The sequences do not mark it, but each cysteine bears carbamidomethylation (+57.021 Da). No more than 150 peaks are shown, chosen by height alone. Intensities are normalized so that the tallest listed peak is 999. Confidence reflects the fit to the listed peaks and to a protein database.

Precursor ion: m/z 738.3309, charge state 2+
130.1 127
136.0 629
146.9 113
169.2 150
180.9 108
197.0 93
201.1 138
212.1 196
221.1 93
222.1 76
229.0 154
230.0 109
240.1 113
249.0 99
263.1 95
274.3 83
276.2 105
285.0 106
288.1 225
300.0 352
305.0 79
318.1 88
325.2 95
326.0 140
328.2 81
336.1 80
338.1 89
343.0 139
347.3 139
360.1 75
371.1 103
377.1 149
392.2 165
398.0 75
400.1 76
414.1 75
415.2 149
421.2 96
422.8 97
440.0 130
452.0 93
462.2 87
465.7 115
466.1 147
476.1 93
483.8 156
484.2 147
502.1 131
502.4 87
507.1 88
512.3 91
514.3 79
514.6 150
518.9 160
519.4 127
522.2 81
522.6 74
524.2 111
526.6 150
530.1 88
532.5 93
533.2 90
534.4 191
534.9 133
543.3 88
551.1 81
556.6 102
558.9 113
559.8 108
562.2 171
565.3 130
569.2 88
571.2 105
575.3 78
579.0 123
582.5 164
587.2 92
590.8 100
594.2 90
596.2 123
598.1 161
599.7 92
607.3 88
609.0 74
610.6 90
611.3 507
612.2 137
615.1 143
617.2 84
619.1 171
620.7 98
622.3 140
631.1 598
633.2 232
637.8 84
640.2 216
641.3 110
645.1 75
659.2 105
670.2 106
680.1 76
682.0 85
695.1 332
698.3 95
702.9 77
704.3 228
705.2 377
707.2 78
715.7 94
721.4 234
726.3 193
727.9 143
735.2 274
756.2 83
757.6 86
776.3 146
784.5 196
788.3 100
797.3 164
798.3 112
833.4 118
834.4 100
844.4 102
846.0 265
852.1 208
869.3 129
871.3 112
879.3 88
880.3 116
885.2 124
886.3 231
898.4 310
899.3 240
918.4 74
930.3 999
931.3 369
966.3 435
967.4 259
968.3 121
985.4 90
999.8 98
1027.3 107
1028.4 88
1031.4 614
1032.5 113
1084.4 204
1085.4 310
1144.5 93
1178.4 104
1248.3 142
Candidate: LDYGETADSFTEK (99%)
Elemental formula: C64H94N14O26; Theoretical neutral mass: 1474.6464 Da; Share of listed intensity explained: 16%; Bonds covered: 11 of 12; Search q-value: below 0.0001; Protein match: TPM domain-containing protein (Tery_0033, Q11AC1); Location: 92-104; Residues the ladder does not order: L1-D2
Peaks accounted for:
136.0 immonium Y
611.3 y5
898.4 y8
1084.4 y10
726.3 y6
392.2 b3
797.3 y7
229.0 b2
377.1 y3
201.1 a2
612.2 y5 M+1
146.9 y1
524.2 y4
1027.3 y9
276.2 y2
421.2 a4
1028.4 y9 M+1
514.3 y9²⁺
360.1 y3-NH3

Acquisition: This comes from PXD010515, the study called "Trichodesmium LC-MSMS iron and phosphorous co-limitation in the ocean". The sample originates from Trichodesmium erythraeum IMS101. Experimental condition: strain: IMS101. Protease: trypsin. Measured on Orbitrap Fusion. Expect fragment mass errors of up to 0.5 m/z.